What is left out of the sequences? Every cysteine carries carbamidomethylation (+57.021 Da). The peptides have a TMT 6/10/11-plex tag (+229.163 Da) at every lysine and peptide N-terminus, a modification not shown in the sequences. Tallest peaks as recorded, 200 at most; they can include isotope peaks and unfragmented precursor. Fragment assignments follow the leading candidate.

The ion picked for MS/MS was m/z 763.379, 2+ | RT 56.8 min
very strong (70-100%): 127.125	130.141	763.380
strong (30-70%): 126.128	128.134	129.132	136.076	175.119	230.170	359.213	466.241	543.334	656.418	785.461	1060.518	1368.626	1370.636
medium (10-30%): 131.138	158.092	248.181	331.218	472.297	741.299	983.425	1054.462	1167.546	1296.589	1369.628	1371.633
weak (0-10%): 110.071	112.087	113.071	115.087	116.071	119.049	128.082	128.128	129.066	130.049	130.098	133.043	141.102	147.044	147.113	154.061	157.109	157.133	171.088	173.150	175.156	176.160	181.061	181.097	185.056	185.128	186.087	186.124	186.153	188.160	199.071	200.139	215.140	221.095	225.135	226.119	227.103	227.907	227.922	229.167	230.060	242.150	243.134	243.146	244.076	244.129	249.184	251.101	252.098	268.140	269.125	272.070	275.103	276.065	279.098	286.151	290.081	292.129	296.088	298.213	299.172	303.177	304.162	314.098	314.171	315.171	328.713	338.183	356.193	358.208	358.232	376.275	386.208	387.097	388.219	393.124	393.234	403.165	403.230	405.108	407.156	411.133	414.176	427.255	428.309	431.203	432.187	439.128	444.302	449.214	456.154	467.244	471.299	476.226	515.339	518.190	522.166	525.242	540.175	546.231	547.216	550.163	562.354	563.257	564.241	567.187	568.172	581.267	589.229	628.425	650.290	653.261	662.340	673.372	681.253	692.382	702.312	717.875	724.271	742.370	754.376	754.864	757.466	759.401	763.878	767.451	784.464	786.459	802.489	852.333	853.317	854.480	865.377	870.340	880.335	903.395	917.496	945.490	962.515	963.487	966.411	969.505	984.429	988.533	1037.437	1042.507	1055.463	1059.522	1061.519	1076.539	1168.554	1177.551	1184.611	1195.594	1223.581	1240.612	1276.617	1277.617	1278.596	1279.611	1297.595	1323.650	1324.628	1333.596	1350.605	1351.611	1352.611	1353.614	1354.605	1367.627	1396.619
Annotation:
  175.119 y1
  303.177 y2
  466.241 y3
  581.267 y4
  741.299 y5
  870.340 y6
  983.425 y7
  1054.462 y8
  1167.546 y9
  359.213 b1
  472.297 b2
  543.334 b3
  656.418 b4
  785.461 b5
  945.490 b6
  1060.518 b7
  1223.581 b8
  157.109 y1-H2O
  158.092 y1-NH3
  286.151 y2-NH3
  449.214 y3-NH3
  563.257 y4-H2O
  564.241 y4-NH3
  724.271 y5-NH3
  852.333 y6-H2O
  853.317 y6-NH3
  1037.437 y8-NH3
  767.451 b5-H2O
  1042.507 b7-H2O
  331.218 a1
  444.302 a2
  515.339 a3
  628.425 a4
  757.466 a5
  917.496 a6
  1195.594 a8
  754.376 precursor-H2O^2
  754.864 precursor-NH3^2
  763.380 precursor^2
  157.133 internal LA-CO
  185.128 internal LA
  215.140 internal LE-CO
  243.134 internal LE
  251.101 internal DY-CO
  272.070 internal EC-H2O
  276.065 internal CD
  279.098 internal DY
  290.081 internal EC
  292.129 internal YQ
  298.213 internal LAL
  314.171 internal ALE
  387.097 internal ECD-H2O
  403.165 internal LEC
  405.108 internal ECD
  407.156 internal DYQ
  427.255 internal LALE
  439.128 internal CDY
  518.190 internal LECD
  567.187 internal CDYQ
  568.172 internal ECDY
  112.087 Imm-R-NH3
  133.043 Imm-C(cam)
  136.076 Imm-Y
  230.170 intact tag
  126.128 reporter ion
  127.125 reporter ion
  128.128 reporter ion
  128.134 reporter ion
  129.132 reporter ion
  130.141 reporter ion
  131.138 reporter ion
  315.171 internal ALE iso1
  467.244 y3 iso1
  763.878 precursor^2 iso1
  786.459 b5 iso1
  984.429 y7 iso1
  1055.463 y8 iso1
  1061.519 b7 iso1
  1168.554 y9 iso1
Likeliest peptide: ELALECDYQR 99%
Mods: only the fixed ones
Matched intensity: 78%
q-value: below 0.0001
Source protein: Atypical kinase COQ8A, mitochondrial (COQ8A, Q8NI60)
Protein positions: 401-410
Organism: Homo sapiens
Stretches of unproven order: none

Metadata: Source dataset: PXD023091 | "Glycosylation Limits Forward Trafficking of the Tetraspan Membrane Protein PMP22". The sample was sourced from Homo sapiens. Sample conditions: strain: HEK293; material: cell lysate; treatment: anti-myc co-immunoprecipitation (PMP22 bait); extract: anti-myc immunoprecipitate; method: TMT 6-plex, MudPIT LC-MS/MS. Proteins were subjected to digestion with trypsin. Precursors were fragmented using HCD.